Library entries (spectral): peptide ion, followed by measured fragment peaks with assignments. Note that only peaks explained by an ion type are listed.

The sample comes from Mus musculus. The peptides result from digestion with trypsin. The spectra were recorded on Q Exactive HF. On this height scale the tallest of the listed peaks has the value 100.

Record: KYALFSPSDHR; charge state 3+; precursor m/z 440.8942
110.072 45 imm. H
120.081 100 imm. F
136.076 29 imm. Y
175.119 69 y1
303.177 30 b5-H2O++
306.148 37 y5++
312.177 93 y2
427.204 10 y3
476.289 27 b4
514.237 18 y4
595.360 11 a5
611.290 44 y5
623.352 12 b5
698.323 17 y6
Est. probability: 99%

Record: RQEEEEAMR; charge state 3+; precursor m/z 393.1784
102.055 100 imm. E
104.053 11 imm. M
112.087 9 imm. R-NH3
157.108 10 y1-H2O
158.092 12 y1-NH3
175.090 5 internal AM-CO
175.119 64 y1
189.102 5 y3++
203.085 3 internal AM
231.098 5 internal EE-CO
241.082 39 internal EE-H2O
257.172 10 a2
259.092 6 internal EE
268.140 20 b2-NH3
285.167 51 b2
289.132 13 y2-NH3
306.159 45 y2
360.170 3 y3-NH3
377.196 88 y3
386.214 22 a3
396.198 5 b3-H2O
397.181 10 b3-NH3
414.209 68 b3
488.228 22 y4-H2O
506.239 70 y4
515.257 22 a4
526.226 2 b4-NH3
543.252 60 b4
617.270 13 y5-H2O
635.281 34 y5
644.299 17 a5
654.284 3 b5-H2O
672.294 31 b5
773.342 3 a6
801.335 8 b6
Est. probability: 99%

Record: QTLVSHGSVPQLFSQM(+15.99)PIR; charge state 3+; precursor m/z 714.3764
101.071 20 a1
110.072 10 imm. H
120.081 44 imm. F
175.119 45 y1
198.124 23 internal PQ-CO
226.118 100 internal PQ
230.114 15 b2
339.202 30 internal PQL
363.135 15 internal SQM(+15.99)
385.255 40 y3
396.704 19 b8-H2O++
412.219 16 internal SVPQ
446.237 15 b9-H2O++
446.738 15 b9-H2O++ 13C
447.730 12 y7++
532.292 17 y4
558.792 32 b11-H2O++
584.828 11 y10-CH4SO++
608.314 10 y10-NH3++
616.824 29 y10++
660.349 20 y5
683.385 39 y6-CH4SO
747.381 64 y6
792.399 17 b8-H2O
793.386 21 b8-NH3
810.408 11 b8
830.452 63 y7-CH4SO
891.468 42 b9-H2O
892.454 55 b9-NH3
894.450 77 y7
909.478 43 b9
943.538 36 y8-CH4SO
1007.535 42 y8
1117.562 19 b11-NH3
1134.585 11 b11
1135.591 14 y9
1168.649 19 y10-CH4SO
1232.640 22 y10
Est. probability: 99%

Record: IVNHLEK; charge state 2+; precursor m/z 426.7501
110.072 10 imm. H
129.102 20 y1-H2O
130.086 18 y1-NH3
147.113 25 y1
185.165 100 a2
213.160 19 b2
258.145 7 y2-H2O
276.155 6 y2
320.674 8 y5++
351.177 16 internal VNH
365.193 26 internal NHL
370.208 18 y6++
380.191 3 internal HLE
389.239 13 y3
436.266 9 a4
464.262 21 b4
494.236 13 internal NHLE
526.298 19 y4
623.314 15 y5-NH3
640.341 91 y5
706.388 3 b6
722.382 9 y6-NH3
739.409 68 y6
Est. probability: 99%